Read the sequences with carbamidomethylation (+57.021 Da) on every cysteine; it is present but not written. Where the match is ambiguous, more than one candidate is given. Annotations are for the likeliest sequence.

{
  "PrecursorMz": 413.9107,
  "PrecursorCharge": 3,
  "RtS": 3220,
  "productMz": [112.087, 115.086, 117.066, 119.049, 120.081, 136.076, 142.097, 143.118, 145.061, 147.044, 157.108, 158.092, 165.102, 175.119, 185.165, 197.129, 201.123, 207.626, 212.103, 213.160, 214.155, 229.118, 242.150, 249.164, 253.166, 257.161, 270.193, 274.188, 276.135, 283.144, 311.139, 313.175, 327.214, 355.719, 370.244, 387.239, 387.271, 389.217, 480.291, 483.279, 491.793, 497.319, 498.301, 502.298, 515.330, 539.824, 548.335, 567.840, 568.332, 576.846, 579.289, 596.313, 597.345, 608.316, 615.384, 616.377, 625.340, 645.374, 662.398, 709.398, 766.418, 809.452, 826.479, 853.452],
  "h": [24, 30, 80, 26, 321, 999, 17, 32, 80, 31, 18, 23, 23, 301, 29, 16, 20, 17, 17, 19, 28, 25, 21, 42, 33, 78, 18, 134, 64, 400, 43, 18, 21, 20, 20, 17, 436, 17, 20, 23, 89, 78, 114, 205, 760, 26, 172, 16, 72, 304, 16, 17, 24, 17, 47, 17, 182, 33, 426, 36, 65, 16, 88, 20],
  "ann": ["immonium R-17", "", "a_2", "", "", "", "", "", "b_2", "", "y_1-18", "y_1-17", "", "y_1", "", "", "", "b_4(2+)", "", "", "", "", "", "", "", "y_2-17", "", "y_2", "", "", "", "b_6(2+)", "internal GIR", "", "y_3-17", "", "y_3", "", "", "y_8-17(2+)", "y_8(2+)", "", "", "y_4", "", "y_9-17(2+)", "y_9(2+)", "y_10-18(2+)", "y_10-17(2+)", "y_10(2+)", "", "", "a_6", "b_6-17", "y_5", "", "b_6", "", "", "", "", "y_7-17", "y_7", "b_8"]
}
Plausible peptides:
#1 SGIRPNLDLVR (prob. 99%)
Formula: C53H94N18O16; Calculated monoisotopic mass: 1238.7095 Da; Mass error: +0.6 ppm; Intensity explained: 40%; Peptide ends: one end was not made by the enzyme

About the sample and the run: The protein sample was treated with trypsin for digestion. MS2 spectra: HCD, acquired on Orbitrap Exploris 480.